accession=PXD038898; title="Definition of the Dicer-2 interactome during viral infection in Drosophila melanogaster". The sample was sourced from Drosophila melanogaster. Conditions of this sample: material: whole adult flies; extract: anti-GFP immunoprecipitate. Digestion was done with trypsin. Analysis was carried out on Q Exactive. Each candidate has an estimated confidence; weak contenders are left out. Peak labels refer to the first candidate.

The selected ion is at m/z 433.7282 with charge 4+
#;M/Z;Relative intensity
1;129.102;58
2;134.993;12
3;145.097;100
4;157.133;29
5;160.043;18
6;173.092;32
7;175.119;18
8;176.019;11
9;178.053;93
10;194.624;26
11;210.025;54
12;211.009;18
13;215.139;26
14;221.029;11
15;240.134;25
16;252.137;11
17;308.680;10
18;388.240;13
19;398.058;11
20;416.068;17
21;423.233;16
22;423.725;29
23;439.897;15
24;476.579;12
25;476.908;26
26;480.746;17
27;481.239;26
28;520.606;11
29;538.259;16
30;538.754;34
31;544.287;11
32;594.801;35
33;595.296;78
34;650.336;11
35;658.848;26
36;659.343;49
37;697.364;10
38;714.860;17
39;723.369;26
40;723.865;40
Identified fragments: 175.119 (y1), 388.240 (y3), 194.624 (y3²⁺), 252.137 (y4²⁺), 308.680 (y5²⁺), 423.725 (y7²⁺), 481.239 (y8²⁺), 538.754 (y9²⁺), 595.296 (y10²⁺), 659.343 (y11²⁺), 439.897 (y11³⁺), 723.865 (y12²⁺), 520.606 (y13³⁺), 544.287 (y14³⁺), 173.092 (b2), 650.336 (y11-H2O²⁺), 714.860 (y12-H2O²⁺), 145.097 (a2)
Proposed peptide: TAIEKLDDTELN[+0.9840]GRR
Probability: 99%
Chemical formula: C71H122N22O28
Calculated mass: 1730.8799 Da
Share of listed intensity explained: 48%
Cleavages seen: 12 of 14
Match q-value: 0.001
Taxon: Drosophila melanogaster
Neutral mass: 1730.884 Da